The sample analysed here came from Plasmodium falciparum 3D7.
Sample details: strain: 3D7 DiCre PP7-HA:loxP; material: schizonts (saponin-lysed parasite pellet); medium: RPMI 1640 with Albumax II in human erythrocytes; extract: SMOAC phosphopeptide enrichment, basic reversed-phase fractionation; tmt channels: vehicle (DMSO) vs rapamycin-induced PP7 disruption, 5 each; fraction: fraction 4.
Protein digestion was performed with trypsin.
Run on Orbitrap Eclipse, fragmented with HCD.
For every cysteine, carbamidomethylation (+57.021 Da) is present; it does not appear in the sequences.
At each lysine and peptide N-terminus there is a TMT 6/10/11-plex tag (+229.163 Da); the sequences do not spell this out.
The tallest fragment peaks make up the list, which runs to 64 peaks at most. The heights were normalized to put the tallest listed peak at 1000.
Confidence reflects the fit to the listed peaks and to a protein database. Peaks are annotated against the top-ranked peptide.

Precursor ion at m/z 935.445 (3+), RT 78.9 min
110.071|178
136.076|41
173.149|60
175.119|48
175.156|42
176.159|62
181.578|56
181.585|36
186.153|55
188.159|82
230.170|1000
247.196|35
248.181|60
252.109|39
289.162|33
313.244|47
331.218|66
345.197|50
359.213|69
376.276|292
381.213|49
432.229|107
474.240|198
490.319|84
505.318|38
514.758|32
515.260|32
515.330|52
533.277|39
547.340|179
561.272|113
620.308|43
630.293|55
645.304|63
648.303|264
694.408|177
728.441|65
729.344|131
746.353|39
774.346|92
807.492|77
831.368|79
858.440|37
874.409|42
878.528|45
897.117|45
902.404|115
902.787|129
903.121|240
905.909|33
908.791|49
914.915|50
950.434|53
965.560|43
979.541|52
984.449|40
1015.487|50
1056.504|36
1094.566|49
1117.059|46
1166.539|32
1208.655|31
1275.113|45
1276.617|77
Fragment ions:
* 230.170 = whole tag
* 331.218 = a1
* 359.213 = b1
* 376.276 = y1
* 474.240 = b2
* 490.319 = y2
* 547.340 = y3
* 645.304 = b4
* 694.408 = y4
* 729.344 = b13++
* 746.353 = a5
* 774.346 = b5
* 807.492 = y5
* 831.368 = b6
* 874.409 = a7
* 878.528 = y6
* 902.404 = b7
* 902.787 = parent-H3PO4+++
* 903.121 = parent-H3PO4+++ 13C
* 914.915 = b17-H3PO4++
* 950.434 = b18-H3PO4++
* 965.560 = y7
* 1015.487 = b8
* 1117.059 = y21-H3PO4++
Sequence: EDGNEGALRGGGDS(+79.97)NTSALFGNK
P(correct): 0.60
Other candidates: EDGNEGALRGGGDSNT(+79.97)SALFGNK, probability 0.35; EDGNEGALRGGGDSNTS(+79.97)ALFGNK, probability 0.05
Positional isomers that this scan does not fully resolve.
From protein: DNA-directed RNA polymerase subunit (PF3D7_0318200, O77375) | Position in protein: 1707-1729 | Organism: Plasmodium falciparum | Neutral mass: 2803.313 Da